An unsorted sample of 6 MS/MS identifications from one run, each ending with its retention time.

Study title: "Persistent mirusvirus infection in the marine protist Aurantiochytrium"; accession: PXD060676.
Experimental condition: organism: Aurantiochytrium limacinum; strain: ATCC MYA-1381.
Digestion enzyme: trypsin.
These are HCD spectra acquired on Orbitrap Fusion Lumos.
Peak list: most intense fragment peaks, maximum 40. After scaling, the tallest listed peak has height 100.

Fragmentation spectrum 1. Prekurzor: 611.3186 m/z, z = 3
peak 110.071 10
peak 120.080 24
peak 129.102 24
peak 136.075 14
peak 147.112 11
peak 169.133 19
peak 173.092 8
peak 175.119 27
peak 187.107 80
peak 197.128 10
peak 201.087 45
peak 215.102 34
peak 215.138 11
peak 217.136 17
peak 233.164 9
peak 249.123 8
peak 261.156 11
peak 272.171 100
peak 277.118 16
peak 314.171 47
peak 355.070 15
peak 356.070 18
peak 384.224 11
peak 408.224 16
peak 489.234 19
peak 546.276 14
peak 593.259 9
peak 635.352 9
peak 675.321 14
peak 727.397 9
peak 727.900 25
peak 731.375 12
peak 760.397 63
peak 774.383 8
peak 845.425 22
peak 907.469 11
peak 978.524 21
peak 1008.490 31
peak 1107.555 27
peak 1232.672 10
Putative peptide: DVVGPTGVVYAVEFSHR (0.99)
Matched peaks: 187.107 a2, 314.171 b3, 215.102 b2, 1008.490 y8, 1107.555 y9, 175.119 y1, 120.080 imm. F, 845.425 y7, 277.118 int(EF), 675.321 y5, 136.075 imm. Y, 546.276 y4, 731.375 y13^2, 110.071 imm. H, 249.123 int(EF-28), 774.383 y6
tR = 65.2 min

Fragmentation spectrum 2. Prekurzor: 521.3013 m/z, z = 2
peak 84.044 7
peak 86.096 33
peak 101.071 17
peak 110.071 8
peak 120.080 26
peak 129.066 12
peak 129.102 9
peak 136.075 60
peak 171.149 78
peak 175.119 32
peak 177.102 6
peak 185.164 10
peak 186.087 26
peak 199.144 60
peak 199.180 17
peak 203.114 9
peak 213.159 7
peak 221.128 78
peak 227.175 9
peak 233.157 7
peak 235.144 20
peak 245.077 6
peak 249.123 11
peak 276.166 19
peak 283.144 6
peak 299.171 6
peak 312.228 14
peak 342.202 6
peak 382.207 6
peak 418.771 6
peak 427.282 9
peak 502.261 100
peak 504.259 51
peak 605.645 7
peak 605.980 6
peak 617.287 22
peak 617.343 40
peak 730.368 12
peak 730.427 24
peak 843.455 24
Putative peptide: VVLLDPETR (0.99)
Matched peaks: 502.261 y4, 171.149 a2, 199.144 b2, 86.096 imm. L/I, 175.119 y1, 843.455 y7, 617.287 y5, 276.166 y2, 199.180 int(LL-28), 312.228 b3, 730.368 y6, 185.164 int(VL-28), 227.175 int(LL), 84.044 imm. E-18, 213.159 int(VL), 342.202 int(LLD)
tR = 46.0 min

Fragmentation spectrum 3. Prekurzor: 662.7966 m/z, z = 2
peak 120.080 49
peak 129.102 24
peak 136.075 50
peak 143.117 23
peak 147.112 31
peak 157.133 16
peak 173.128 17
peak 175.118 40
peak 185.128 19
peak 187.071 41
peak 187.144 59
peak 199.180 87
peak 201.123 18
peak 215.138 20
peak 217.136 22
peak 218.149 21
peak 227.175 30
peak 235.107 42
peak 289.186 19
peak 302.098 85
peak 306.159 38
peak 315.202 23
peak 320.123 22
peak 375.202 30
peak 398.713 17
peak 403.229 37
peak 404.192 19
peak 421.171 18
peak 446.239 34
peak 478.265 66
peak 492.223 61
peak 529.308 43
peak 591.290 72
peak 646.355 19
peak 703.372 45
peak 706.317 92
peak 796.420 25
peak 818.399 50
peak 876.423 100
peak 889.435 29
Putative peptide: ADDFGLDVGEMR (0.99)
Matched peaks: 876.423 y8, 706.317 y6, 302.098 b3, 591.290 y5, 492.223 y4, 120.080 imm. F, 187.071 b2, 175.118 y1, 306.159 y2, 320.123 int(DFG)
tR = 60.0 min

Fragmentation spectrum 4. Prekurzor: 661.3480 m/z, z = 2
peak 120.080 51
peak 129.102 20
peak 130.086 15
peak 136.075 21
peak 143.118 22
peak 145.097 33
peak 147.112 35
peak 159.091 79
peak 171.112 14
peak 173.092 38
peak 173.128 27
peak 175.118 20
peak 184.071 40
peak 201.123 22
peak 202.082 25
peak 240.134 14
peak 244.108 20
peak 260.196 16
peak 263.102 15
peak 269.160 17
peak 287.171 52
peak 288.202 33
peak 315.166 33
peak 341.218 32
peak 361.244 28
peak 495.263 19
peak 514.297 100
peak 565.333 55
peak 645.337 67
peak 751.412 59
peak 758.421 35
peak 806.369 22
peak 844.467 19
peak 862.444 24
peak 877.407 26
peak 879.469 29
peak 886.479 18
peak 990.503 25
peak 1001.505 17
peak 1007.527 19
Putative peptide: GSGLQQWGFTLK (0.99)
Matched peaks: 159.091 imm. W, 751.412 y6, 565.333 y5, 287.171 a4, 120.080 imm. F, 184.071 b3-18, 147.112 y1, 315.166 b4, 879.469 y7, 361.244 y3, 202.082 b3, 990.503 y8-17, 862.444 y7-17, 143.118 int(GL-28), 129.102 y1-18, 244.108 int(WG), 495.263 y8-18^2, 1007.527 y8, 260.196 y2, 130.086 y1-17, 171.112 int(GL)
tR = 67.0 min

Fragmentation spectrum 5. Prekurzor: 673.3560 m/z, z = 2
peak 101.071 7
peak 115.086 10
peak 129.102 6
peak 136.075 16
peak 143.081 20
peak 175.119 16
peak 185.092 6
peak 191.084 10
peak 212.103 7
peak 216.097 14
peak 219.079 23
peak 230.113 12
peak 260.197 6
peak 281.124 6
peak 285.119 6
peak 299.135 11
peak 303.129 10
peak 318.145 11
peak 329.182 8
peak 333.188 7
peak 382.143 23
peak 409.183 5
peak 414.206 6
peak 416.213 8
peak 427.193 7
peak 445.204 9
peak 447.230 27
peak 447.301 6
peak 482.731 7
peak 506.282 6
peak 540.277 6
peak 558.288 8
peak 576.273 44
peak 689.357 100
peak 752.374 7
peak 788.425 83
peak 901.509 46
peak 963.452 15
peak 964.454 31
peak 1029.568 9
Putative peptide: AASSQLVLQ[+0.9840]NSAR (0.95)
Matched peaks: 689.357 y6, 788.425 y7, 901.509 y8, 576.273 y5, 447.230 y4, 143.081 b2, 175.119 y1, 216.097 int(SQ), 230.113 b3, 299.135 b4-18, 303.129 int(SSQ), 115.086 a2, 445.204 b5, 1029.568 y9, 558.288 b6, 329.182 int(SQL), 416.213 int(SSQL), 101.071 imm. Q, 333.188 y3, 212.103 b3-18, 427.193 b5-18, 506.282 y9-18^2, 285.119 int(SSQ-18), 540.277 b6-18
tR = 37.3 min

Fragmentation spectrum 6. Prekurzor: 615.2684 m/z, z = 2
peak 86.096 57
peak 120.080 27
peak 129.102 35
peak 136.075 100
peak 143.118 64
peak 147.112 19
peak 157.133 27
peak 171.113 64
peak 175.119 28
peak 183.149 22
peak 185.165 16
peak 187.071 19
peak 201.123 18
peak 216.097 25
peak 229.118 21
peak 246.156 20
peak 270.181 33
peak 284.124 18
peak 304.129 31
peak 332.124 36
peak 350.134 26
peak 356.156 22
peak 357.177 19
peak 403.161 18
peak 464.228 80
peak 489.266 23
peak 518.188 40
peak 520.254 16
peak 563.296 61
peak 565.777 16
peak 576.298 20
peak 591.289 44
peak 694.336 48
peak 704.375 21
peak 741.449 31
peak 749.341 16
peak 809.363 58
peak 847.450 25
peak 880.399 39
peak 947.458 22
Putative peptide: EGYADMVSMAR (0.99)
Matched peaks: 136.075 imm. Y, 464.228 y4, 563.296 y5, 809.363 y7, 694.336 y6, 518.188 b5-18, 880.399 y8, 332.124 b3-18, 175.119 y1, 350.134 b3, 246.156 y2, 187.071 b2, 403.161 b4-18
tR = 51.7 min